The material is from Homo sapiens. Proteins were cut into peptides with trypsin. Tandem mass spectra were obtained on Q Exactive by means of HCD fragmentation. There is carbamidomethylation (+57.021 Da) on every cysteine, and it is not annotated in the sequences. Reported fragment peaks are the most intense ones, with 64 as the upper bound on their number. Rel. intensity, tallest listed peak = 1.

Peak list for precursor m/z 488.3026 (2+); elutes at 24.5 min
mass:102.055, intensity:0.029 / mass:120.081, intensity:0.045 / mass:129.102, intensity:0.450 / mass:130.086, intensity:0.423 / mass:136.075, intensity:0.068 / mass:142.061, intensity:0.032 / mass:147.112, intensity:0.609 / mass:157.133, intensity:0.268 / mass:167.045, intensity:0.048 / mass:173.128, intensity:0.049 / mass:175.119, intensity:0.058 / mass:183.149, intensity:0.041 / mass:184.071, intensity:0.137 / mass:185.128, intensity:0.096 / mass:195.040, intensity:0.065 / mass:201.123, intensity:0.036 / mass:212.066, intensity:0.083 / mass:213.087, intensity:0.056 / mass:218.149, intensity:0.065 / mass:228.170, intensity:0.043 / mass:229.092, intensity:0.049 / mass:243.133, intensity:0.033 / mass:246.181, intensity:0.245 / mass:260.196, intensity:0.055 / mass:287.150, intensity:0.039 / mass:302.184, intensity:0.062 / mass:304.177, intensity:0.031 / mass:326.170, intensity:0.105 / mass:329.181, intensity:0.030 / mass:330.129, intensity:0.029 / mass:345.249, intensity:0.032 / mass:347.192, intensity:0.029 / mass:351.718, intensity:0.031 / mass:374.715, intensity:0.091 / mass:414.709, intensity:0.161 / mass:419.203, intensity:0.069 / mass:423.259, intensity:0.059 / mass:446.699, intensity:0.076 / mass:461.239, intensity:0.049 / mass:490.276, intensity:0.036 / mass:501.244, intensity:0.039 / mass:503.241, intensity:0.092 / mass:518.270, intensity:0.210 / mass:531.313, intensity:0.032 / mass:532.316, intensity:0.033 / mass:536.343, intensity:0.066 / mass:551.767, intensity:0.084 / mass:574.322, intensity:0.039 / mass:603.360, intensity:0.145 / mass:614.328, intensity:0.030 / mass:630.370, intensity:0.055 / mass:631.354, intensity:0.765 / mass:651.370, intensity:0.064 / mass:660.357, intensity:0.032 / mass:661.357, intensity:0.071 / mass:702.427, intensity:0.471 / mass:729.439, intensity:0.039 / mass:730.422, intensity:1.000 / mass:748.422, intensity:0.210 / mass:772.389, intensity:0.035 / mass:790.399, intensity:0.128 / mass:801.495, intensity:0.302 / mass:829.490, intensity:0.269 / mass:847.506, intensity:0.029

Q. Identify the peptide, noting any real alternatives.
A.
- FRDVIVVK (confidence 99%)

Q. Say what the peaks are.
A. 147.112: y1, 246.181: y2, 345.249: y3, 304.177: b2, 419.203: b3, 518.270: b4, 631.354: b5, 730.422: b6, 829.490: b7, 129.102: y1-H2O, 130.086: y1-NH3, 228.170: y2-H2O, 287.150: b2-NH3, 501.244: b4-NH3, 614.328: b5-NH3, 490.276: a4, 603.360: a5, 702.427: a6, 801.495: a7, 120.081: imm(F)

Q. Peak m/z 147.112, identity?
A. m/z 147.112 is identified as y1, representing the last residue (K), charge 1+.